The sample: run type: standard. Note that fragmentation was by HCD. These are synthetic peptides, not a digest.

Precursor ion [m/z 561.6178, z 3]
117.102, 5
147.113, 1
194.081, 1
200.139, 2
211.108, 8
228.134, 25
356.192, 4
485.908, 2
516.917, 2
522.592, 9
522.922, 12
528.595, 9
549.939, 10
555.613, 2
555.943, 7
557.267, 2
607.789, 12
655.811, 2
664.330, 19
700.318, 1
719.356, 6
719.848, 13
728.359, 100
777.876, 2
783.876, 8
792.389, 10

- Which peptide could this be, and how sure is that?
  VQQLTREQQQC[Carbamidomethyl]HK, confident, 99%

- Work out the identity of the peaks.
  147.113 y1, 700.318 y5, 557.267 y8 2+, 607.789 y9 2+, 664.330 y10 2+, 728.359 y11 2+, 485.908 y11 3+, 792.389 y12 2+, 528.595 y12 3+, 228.134 b2, 356.192 b3, 655.811 y10-NH3 2+, 719.356 y11-H2O 2+, 719.848 y11-NH3 2+, 783.876 y12-NH3 2+, 211.108 b2-NH3, 200.139 a2, 555.613 p-H2O 3+, 555.943 p-NH3 3+